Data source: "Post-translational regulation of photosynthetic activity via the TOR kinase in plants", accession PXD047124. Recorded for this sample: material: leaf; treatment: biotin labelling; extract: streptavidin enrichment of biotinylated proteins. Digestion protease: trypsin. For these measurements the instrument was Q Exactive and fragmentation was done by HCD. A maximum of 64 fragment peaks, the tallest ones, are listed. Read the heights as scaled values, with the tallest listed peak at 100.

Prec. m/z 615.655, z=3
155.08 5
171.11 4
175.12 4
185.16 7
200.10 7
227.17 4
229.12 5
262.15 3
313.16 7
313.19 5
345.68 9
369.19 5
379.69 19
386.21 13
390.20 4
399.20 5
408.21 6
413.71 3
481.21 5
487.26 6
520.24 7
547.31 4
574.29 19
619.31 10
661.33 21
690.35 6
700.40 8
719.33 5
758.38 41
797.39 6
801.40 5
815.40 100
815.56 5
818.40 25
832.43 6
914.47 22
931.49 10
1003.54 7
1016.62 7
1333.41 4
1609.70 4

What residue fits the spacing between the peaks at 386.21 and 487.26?
The two peaks differ by 101.05; this matches threonine (T), residue mass 101.05.

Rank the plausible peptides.
VSDFGLAQLVGPSSTPNR
Posterior probability: 0.99

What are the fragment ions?
| m/z | ion |
|---|---|
| 155.08 | GP internal |
| 171.11 | GL internal |
| 175.12 | y1 |
| 200.10 | AQ internal |
| 313.19 | LAQ internal |
| 369.19 | y3-NH3 |
| 379.69 | y7 2+ |
| 386.21 | y3 |
| 399.20 | y8-H2O 2+ |
| 408.21 | y8 2+ |
| 487.26 | y4 |
| 574.29 | y5 |
| 619.31 | b6 |
| 661.33 | y6 |
| 690.35 | b7 |
| 758.38 | y7 |
| 797.39 | y8-H2O |
| 815.40 | y8 |
| 818.40 | b8 |
| 914.47 | y9 |
| 931.49 | b9 |

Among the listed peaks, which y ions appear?
y1, y3, y4, y5, y6, y7, y8 and y9.

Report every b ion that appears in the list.
b6, b7, b8 and b9.

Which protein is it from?
Probable inactive receptor kinase RLK902 (LOC104243713, A0A1U7Y286, Nicotiana sylvestris), residues 496 to 513 (shared; other genes: 1).

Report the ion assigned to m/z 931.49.
Peak at m/z 931.49, assigned b9: the first 9 residues (VSDFGLAQL), charge 1+.